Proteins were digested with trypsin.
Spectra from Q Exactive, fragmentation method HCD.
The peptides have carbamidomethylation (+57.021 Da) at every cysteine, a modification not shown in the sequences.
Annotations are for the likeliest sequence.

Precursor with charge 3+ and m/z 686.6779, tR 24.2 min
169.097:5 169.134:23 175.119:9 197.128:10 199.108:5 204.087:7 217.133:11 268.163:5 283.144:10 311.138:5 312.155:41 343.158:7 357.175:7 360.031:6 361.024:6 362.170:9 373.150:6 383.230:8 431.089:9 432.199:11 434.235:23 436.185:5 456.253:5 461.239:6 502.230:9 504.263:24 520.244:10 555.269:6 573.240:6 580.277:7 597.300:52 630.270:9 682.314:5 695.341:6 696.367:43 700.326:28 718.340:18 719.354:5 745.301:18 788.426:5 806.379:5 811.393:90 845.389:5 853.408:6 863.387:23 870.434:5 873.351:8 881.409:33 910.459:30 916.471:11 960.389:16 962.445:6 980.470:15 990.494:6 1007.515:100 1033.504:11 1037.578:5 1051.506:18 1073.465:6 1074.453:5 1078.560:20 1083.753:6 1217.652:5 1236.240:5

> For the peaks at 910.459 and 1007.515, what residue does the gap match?
Gap of 97.056 observed, consistent with residue mass 97.053 for proline (P).

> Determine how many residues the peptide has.
A total of 19 residues.

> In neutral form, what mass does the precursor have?
Subtract 1.00728 from the m/z and multiply the result by 3: 2057.012 Da.

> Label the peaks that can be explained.
y1 +R at 175.119 | y4 +STA at 434.235 | y5 +Y at 597.300 | y6 +V at 696.367 | y7 +D at 811.393 | y8 +V at 910.459 | y9 +P at 1007.515 | y9++ at 504.263 | y10 +A at 1078.560 | b3 +YPT at 362.170 | b5 +GT at 520.244 | b7 +PT at 718.340 | b8 +Y at 881.409 | b9 +V at 980.470 | b10 +A at 1051.506 | y5-NH3 at 580.277 | y9-NH3 at 990.494 | b5-H2O at 502.230 | b7-H2O at 700.326 | b8-H2O at 863.387 | b10-H2O at 1033.504 | a8 at 853.408 | internal AP at 169.097 | internal PV-CO at 169.134 | internal PV at 197.128 | internal PT at 199.108 | internal VAP at 268.163 | internal PVD at 312.155 | internal PTGT at 357.175 | internal PTYV at 461.239

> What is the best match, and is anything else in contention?
* YPTGTPTYVAPVDVYSTAR (98%)

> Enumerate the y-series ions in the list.
y1, y4, y5, y6, y7, y8, y9 and y10.

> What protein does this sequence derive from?
Receptor-like protein kinase FERONIA (FER, Q9SCZ4, Arabidopsis thaliana), residues 274 to 292; it is shared, with other genes numbering 4.

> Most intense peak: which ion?
Peak m/z 1007.515 -> y9: the last 9 residues (PVDVYSTAR), charge 1+.

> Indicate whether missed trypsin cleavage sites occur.
It has none.